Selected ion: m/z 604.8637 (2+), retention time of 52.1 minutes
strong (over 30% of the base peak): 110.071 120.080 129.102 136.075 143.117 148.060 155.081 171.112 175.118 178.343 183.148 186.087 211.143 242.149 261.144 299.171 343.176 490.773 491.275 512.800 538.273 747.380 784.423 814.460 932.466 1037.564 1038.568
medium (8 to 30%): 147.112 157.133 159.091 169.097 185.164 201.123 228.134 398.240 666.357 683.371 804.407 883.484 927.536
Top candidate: LAPLGC[Carbamidomethyl]LPIVR
Reliability: 0.85
Other candidates: something unlisted 0.15
Precursor mass error: +1.4 ppm; Intensity explained: 15%; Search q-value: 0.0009; Precursor neutral mass: 1207.713 Da
Ions assigned: a2 (157.133), y1 (175.118), y9^2+ (512.800), y7 (814.460), y8 (927.536)

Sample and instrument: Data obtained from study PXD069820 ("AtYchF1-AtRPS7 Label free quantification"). The material is from Arabidopsis thaliana. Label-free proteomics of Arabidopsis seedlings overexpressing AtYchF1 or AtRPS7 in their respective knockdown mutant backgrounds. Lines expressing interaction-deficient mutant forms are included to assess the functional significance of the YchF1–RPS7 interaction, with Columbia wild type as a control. Sample conditions: material: whole seedlings; time: 11 days old. Digestion: trypsin. Instrument used: Orbitrap Fusion Lumos. Fragmentation used: HCD.